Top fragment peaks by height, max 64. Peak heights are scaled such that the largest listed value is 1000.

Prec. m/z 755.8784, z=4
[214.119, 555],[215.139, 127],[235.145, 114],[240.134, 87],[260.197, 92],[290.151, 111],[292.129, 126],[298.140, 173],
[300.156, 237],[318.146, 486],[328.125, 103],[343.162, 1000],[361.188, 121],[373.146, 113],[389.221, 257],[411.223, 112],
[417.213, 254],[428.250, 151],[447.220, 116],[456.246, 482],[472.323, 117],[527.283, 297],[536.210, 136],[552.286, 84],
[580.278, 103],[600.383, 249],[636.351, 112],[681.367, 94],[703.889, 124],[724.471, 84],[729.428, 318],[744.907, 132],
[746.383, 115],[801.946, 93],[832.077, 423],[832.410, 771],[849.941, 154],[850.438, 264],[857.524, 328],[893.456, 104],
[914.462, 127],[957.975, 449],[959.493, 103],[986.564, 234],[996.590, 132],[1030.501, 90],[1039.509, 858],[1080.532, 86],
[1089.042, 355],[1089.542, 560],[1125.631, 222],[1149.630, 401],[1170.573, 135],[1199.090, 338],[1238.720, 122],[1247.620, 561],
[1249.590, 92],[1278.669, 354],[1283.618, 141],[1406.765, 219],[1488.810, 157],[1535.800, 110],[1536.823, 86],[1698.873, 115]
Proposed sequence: [+57.0215]-VGEIAPGYVYSEYEKEYEKEQALIR
Assignment confidence: fair, 70%
Observed mass: 3019.484 Da
Matched peaks:
472.323	y4
600.383	y5 +Q
729.428	y6 +E
857.524	y7 +K
986.564	y8 +E
1149.630	y9 +Y
1278.669	y10 +E
1406.765	y11 +K
703.889	y11++
1535.800	y12 +E
1698.873	y13 +Y
849.941	y13++
914.462	y14++ +E
957.975	y15++ +S
1039.509	y16++ +Y
1089.042	y17++ +V
1170.573	y18++ +Y
1199.090	y19++ +G
1247.620	y20++ +P
832.077	y20+++
893.456	y22+++ +IA
214.119	b2 +[+57.0215]-VG
343.162	b3 +E
456.246	b4 +I
527.283	b5 +A
1030.501	y16-H2O++
1080.532	y17-NH3++
428.250	a4
300.156	GEI internal
318.146	PGY internal
411.223	EIAP internal
417.213	PGYV internal
580.278	PGYVY internal
832.410	y20+++ iso1
850.438	y13++ iso1
1089.542	y17++ iso1

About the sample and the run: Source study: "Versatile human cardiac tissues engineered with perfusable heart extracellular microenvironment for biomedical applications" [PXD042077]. Origin (species): Sus scrofa domesticus. Experimental condition: material: decellularized heart extracellular matrix hydrogel. The peptides result from digestion with trypsin. Instrument = Q Exactive HF; fragmentation = HCD.